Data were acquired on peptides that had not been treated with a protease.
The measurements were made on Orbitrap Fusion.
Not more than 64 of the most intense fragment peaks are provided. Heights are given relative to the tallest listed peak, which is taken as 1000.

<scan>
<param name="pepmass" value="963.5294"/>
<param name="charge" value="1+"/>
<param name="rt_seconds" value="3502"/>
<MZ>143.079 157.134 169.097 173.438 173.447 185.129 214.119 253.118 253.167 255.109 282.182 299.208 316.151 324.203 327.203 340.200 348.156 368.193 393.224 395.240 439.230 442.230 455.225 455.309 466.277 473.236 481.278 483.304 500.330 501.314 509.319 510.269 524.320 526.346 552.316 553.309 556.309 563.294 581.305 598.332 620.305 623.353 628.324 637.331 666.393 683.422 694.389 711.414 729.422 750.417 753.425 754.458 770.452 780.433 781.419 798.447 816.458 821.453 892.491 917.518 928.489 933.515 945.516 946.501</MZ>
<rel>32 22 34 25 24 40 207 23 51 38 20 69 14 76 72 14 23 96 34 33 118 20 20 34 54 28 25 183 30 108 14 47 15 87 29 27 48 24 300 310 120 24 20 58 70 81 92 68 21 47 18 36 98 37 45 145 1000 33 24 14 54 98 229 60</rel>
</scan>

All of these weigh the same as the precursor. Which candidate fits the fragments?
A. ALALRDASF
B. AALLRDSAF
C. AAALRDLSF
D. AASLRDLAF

C
Matches (b and y ions) = 5 for A, 4 for B, 11 for C and 4 for D.

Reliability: 0.99
Interpreted peaks:
- 598.332: b6
- 581.305: b6-NH3
- 945.516: p-H2O
- 214.119: b3
- 483.304: b5
- 798.447: b8
- 620.305: y5-NH3
- 770.452: a8
- 694.389: b7-NH3
- 683.422: a7
- 327.203: b4
- 299.208: a4
- 711.414: b7
- 946.501: p-NH3
- 637.331: y5
- 466.277: b5-NH3
- 750.417: y6
- 781.419: b8-NH3
- 185.129: int. AL
- 780.433: b8-H2O
- 455.309: a5
- 821.453: y7
- 892.491: y8
- 253.118: y2
- 157.134: int. AL-CO
- 316.151: int. DLS